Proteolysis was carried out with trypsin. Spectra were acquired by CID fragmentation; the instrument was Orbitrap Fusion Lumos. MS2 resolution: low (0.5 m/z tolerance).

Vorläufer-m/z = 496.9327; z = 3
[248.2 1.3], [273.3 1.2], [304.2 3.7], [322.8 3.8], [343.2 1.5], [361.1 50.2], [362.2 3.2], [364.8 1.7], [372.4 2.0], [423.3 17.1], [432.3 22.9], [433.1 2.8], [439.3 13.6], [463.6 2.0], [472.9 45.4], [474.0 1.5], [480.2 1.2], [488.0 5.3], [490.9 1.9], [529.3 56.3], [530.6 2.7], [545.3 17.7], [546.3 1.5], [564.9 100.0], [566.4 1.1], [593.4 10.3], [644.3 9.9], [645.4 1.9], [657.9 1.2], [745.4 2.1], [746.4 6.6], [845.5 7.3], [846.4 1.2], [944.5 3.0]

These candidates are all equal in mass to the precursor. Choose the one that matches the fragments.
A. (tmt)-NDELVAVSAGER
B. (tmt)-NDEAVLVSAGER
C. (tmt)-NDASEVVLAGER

Pick C, (tmt)-NDASEVVLAGER. Matches among the b and y ions: 3 for A, 3 for B and 13 for C.

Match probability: 0.99
Peaks accounted for: y2 = 304.2, y3 = 361.1, y4 = 432.3, y5 = 545.3, y6 = 644.3, y6^2+ = 322.8, b5 = 746.4, b6 = 845.5, b6^2+ = 423.3, b7 = 944.5, b7^2+ = 472.9, b8^2+ = 529.3, b9^2+ = 564.9, b10^2+ = 593.4, y3 iso1 = 362.2, y4 iso1 = 433.1, y5 iso1 = 546.3, y6 iso1 = 645.4, b6 iso1 = 846.4